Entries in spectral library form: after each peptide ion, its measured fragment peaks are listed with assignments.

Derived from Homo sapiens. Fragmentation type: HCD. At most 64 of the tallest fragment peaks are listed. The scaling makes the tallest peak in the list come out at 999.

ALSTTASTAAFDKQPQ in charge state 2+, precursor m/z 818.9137
101.0717 20 Imm-Q
129.1029 99
130.0502 48 y1-NH3
136.0761 49
147.0768 132 y1
147.1133 45
157.1342 98 a2
173.1289 46 internal LS-CO
183.1132 38 internal LS-H2O
185.1292 94 b2
199.1084 76
201.1237 59 internal LS
222.1404 95
222.1541 20
226.1190 52 y2-H2O
227.1032 110 y2-NH3
228.1350 155
244.1300 999 y2
272.1240 36
272.1605 23 b3
282.1825 70
294.1817 42
315.2033 37
327.2032 37
343.1617 63
354.1778 51 y3-H2O
355.1613 20 y3-NH3
355.1980 38 b4-H2O
362.2036 50
372.1885 62 y3
414.1983 22
438.2349 45
456.2465 36 b5-H2O
462.2380 27 internal AFDK
500.2832 39 y4
509.2740 45
519.2552 50 internal FDKQ
527.2831 41 b6-H2O
572.2835 47
590.2956 86
615.3118 47 y5
661.3303 61
676.3237 57
697.3538 23 b14^2
762.3816 129 y6
831.3990 41
833.4155 79 y7
839.3930 131
840.3853 82
849.4127 82
904.4504 55 y8
920.4505 57
1002.4536 169
1005.4940 45 y9
1092.5381 81 y10
1101.5232 82
1163.5684 58 y11
1188.5488 21
1196.5397 22
1264.6210 22 y12
1282.6732 20
1301.6382 39
1375.6869 50 b14-H2O
1393.6946 164 b14
Posterior probability: 99%

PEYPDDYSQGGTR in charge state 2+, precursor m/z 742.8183
126.4551 11
136.0756 95 Imm-Y
149.0447 82
153.1643 10
167.0554 233
168.0553 34
172.1313 12
175.1192 12 y1
199.1079 318 a2
213.0859 15 internal PD
223.0626 10
225.0432 63
226.0435 12
227.1025 999 b2
239.0945 172
241.0926 16
258.8765 13
265.1192 20
281.0520 17
282.1471 13
285.0091 37
297.9730 10
299.0616 707
301.0593 177
328.1121 15 internal PDD
344.9766 82
346.9732 35
355.0710 93
356.0699 50
357.0663 22
359.0286 290
361.0258 120
376.1521 16 internal YPD
390.1652 291 b3
390.2102 37 y4
415.0351 110
419.3160 69
429.0914 21
430.0880 52
431.0855 58
433.3340 15
491.1754 36 internal YPDD
509.4448 11
548.2382 200 y10^2
605.3008 81 y6
606.2964 20
629.7702 243 y11^2
645.4113 16
718.7304 13
768.2385 12
768.3654 153 y7
774.3051 11
883.3857 94 y8
998.4203 89 y9
1095.4705 731 y10
1096.2395 18
1209.5383 10
1258.5352 188 y11
1369.5574 13 y12-H2O
1387.5529 40
Posterior probability: 99%

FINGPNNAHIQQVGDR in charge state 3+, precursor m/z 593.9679
101.0713 29 Imm-Q
110.0717 161 Imm-H
113.1078 130
114.1111 145
117.1149 164
120.0811 999 Imm-F
121.1218 80
127.0867 27
129.1025 180
136.0756 75
145.0608 28
175.1190 246 y1
186.1236 56
201.1830 58
212.1027 49 internal PN
219.1934 66
221.9528 147
226.1184 76
233.1287 107
233.1650 979 a2
239.0943 48
261.1234 81
261.1597 195 b2
285.0088 47
299.0616 58
333.1916 48
347.1675 130 y3
355.0700 165
356.0703 194
357.0675 60
408.1907 55
446.2345 105 y4
446.2682 39
465.7485 67
476.7520 67 y8^2
508.3393 64
521.9498 26
526.2825 52
569.2922 57 y10^2
574.2933 110 y5
576.2974 117
607.4074 30
609.3056 60
626.3093 29 y11^2
647.3319 79
666.8297 27
669.3680 30
674.8392 175 y12^2
688.2765 43
694.8356 54 y13-NH3^2
702.3536 262 y6
703.3506 358 y13^2
705.3029 31
708.3408 73
742.8504 31
743.3466 124
751.8588 313 y14-NH3^2
760.3712 400 y14^2
814.3977 61
815.4366 260 y7
818.3898 29
952.4971 245 y8
1023.5305 99 y9
1137.5717 68 y10
Posterior probability: 99%

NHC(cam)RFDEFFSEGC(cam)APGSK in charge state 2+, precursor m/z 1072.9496
155.0816 59 internal PG
168.0654 80
175.1189 42
198.1233 31
204.0862 82
216.1342 59 y2-H2O
226.1187 131 internal APG
234.1448 112 y2
235.0833 45 b2-NH3
242.1133 110 internal PGS
252.1090 87 b2
260.1237 44
291.1658 86 y3
325.1871 56
366.1395 29
370.2083 114 y4-H2O
388.2188 999 y4
441.2487 36 y5-H2O
459.2557 147 y5
553.7262 41
568.2400 31 b4
619.2881 30 y6
627.2615 53 b9^2
661.7713 31 b10-H2O^2
670.7766 40 b10^2
676.3082 119 y7
706.8904 100
735.2982 33 b11^2
763.8080 74 b12^2
772.3143 33
798.3206 62
805.3553 34 y8
820.4717 101
829.8221 43
830.3322 192 b6
831.3223 34
833.8399 29
843.8217 41 b13^2
879.3364 33 b14^2
892.3809 68 y9
900.5117 66
959.3796 94 b7
1039.4501 34 y10
1063.9465 51 p-H2O^2
1064.4359 143 p-NH3^2
1088.6014 66
1089.6219 37
1106.4480 78 b8
1187.6730 49
1225.5243 65 a9
1253.5156 96 b9
1340.5491 29 b10
1441.5997 50 a11
1469.5880 88 b11
1526.6095 59 b12
1595.6257 65
1639.9691 57
1640.9437 59
1658.6519 61 a13
1686.6531 59 b13
1712.6625 42
1729.6846 400 a14
1740.6616 29 b14-NH3
1757.6815 199 b14
Posterior probability: 99%